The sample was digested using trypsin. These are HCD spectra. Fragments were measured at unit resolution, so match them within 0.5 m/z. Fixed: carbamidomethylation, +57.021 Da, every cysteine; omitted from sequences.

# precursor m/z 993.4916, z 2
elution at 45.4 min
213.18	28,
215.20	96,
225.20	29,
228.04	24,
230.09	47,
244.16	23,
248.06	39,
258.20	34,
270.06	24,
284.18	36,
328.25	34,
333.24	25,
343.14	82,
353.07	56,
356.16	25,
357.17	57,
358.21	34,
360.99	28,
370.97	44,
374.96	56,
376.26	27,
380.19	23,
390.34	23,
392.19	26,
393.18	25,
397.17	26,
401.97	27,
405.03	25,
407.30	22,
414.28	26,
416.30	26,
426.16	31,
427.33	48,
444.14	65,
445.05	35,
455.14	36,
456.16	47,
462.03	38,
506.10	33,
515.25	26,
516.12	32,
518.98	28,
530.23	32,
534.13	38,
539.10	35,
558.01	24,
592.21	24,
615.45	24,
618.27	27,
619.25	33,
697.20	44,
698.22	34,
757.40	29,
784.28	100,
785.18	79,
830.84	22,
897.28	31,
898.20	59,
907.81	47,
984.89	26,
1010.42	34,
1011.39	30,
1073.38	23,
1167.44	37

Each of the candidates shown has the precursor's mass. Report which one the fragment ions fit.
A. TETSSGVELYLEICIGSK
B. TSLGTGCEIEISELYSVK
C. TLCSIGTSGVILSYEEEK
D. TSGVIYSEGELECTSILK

TLCSIGTSGVILSYEEEK, choice C.

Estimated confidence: 99%
Fragment assignments: b2 at 215.20, b3 at 374.96, y3 at 405.03, b4-18 at 444.14, b4 at 462.03, y4 at 534.13, y11-18^2+ at 618.27, y5 at 697.20, y6 at 784.28, y7 at 897.28, y8 at 1010.42